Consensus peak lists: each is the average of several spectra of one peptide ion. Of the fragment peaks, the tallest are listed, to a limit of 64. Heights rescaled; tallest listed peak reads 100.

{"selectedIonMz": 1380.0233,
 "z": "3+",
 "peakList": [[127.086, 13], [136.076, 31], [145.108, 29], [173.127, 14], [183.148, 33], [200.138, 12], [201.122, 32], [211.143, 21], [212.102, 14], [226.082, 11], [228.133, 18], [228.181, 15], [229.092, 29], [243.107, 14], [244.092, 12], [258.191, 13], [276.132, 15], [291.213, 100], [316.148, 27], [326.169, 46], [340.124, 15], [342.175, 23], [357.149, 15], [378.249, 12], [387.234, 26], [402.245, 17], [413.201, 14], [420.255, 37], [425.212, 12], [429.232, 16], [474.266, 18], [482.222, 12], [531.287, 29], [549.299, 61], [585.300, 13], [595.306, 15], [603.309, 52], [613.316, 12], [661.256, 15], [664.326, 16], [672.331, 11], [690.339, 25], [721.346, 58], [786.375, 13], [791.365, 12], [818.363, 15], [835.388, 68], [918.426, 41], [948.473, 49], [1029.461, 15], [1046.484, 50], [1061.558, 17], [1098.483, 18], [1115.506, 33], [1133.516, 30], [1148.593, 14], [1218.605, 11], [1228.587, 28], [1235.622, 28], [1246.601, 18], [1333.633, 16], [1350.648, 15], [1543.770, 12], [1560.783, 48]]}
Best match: (+144.10)-IESESNNQSISSFQNNILSLDIPLDSSLLNGDEEK(+144.10) (confidence 99%)
Formula: C170[13C]6H285N45[15N]2O67
Theoretical neutral mass: 4137.0481 Da
Intensity explained: 87%
Annotation: 291.213: y1 | 420.255: y2 | 549.299: y3 | 664.326: y4 | 721.346: y5 | 835.388: y6 | 948.473: y7 | 1061.558: y8 | 531.287: y8²⁺ | 1148.593: y9 | 1235.622: y10 | 1350.648: y11 | 1560.783: y13 | 258.191: b1 | 387.234: b2 | 474.266: b3 | 603.309: b4 | 690.339: b5 | 918.426: b7 | 1046.484: b8 | 1133.516: b9 | 1246.601: b10 | 1333.633: b11 | 402.245: y2-H2O | 818.363: y6-NH3 | 1218.605: y10-NH3 | 1543.770: y13-NH3 | 585.300: b4-H2O | 672.331: b5-H2O | 786.375: b6-H2O | 1029.461: b8-NH3 | 1115.506: b9-H2O | 1228.587: b10-H2O | 173.127: int. SI-CO | 183.148: int. IP-CO | 200.138: int. NI-CO | 201.122: int. SI | 211.143: int. IP | 228.133: int. NI | 229.092: int. NN | 243.107: int. NQ | 276.132: int. FQ | 316.148: int. SLD | 326.169: int. DIP | 342.175: int. NNI | 357.149: int. NNQ | 413.201: int. PLDS | 429.232: int. LSLD | 613.316: int. PLDSSL | 145.108: cleaved tag

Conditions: The sample originates from Plasmodium falciparum. Fragmentation by HCD.